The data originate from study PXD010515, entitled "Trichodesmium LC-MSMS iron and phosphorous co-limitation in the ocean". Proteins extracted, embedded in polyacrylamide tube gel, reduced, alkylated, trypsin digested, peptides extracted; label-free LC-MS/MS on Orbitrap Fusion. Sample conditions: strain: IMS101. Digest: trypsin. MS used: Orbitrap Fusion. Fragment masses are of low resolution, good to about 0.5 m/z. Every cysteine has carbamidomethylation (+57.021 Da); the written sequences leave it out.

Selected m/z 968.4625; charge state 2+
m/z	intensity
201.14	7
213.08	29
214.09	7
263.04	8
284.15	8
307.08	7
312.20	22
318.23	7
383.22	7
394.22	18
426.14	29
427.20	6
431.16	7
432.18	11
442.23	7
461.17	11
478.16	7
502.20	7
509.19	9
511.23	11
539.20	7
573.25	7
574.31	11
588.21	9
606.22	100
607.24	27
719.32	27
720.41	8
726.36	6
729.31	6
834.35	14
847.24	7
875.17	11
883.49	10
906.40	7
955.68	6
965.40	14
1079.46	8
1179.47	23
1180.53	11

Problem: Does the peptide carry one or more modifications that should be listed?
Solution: The answer is no.

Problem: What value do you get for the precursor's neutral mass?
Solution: The calculation (m/z − 1.00728) × 2 returns 1934.910 Da.

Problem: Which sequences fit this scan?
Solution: AFPDVNITLMDIPDSCK
Estimated confidence: confident

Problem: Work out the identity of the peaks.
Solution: {"201.14": "b2-H2O+", "307.08": "y2+", "394.22": "y3+", "431.16": "b4+", "502.20": "a5+", "509.19": "y4+", "588.21": "y5-H2O+", "606.22": "y5+", "607.24": "y5+ iso1", "719.32": "y6+", "720.41": "y6+ iso1", "729.31": "a7+", "834.35": "y7+", "965.40": "y8+", "1179.47": "y10+", "1180.53": "y10+ iso1"}